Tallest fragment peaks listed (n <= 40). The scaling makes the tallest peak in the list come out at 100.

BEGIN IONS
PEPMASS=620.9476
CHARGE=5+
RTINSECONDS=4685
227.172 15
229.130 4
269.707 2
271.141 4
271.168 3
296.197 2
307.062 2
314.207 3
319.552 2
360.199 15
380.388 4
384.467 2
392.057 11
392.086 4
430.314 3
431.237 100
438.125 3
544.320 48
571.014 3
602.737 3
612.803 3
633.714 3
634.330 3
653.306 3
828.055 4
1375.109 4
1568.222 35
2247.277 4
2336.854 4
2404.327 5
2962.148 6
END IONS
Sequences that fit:
1) LISLNYDKVNEIKHHLQAAVGNVLANAR (60%)
Peak labels:
y(3): 360.20
y(4): 431.24
y(5): 544.32
b(2): 227.17
b(3): 314.21
y(2)-NH3: 229.13
b(3)-H2O: 296.20
internal-QAA: 271.14

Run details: Species: Schistosoma mansoni. Experimental condition: material: esophageal fragment; time: adult, 45 days after mouse infection. Proteolysis was carried out with trypsin.